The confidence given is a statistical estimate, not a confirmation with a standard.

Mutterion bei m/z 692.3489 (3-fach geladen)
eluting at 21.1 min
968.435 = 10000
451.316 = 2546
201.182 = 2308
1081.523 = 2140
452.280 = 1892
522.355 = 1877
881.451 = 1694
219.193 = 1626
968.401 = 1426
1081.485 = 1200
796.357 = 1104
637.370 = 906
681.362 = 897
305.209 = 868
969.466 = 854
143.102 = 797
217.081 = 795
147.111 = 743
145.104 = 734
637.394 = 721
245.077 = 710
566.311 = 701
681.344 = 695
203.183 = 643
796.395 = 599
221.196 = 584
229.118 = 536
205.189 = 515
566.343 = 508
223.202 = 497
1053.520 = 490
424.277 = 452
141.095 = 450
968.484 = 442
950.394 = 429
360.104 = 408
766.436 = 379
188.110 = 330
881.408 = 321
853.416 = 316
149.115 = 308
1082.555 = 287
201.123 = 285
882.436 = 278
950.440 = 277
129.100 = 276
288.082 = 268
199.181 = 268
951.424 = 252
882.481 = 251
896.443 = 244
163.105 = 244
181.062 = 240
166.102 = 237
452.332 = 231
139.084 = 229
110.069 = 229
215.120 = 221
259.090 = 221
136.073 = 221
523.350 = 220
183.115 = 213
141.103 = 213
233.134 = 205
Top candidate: [iTRAQ8plex]-FNDDGDLIDEDAK[iTRAQ8plex] - 99%
Precursor error: -3.2 ppm
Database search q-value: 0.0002
Observed mass: 2074.025 Da
Residues the ladder does not order: N2-D3, D4-G5
Fragment matches:
201.123 DL-28 internal
217.081 DE-28 internal
229.118 DL internal
245.077 DE internal
288.082 DDG internal
360.104 DED internal
451.316 y1
452.280 b1
522.355 y2
637.394 y3
681.344 b3
766.436 y4
853.416 b5
881.451 y5
968.435 b6
1053.520 a7
1081.523 b7

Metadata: Taxon: Arachis hypogaea. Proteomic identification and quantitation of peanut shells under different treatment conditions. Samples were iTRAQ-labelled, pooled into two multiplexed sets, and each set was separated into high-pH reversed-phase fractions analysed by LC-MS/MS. The sample: run type: fraction series; material: shell; extract: high-pH reversed-phase peptide fraction; itraq channels: mixed treatment conditions. Proteolysis was carried out with trypsin. Instrument for these spectra: TripleTOF 5600.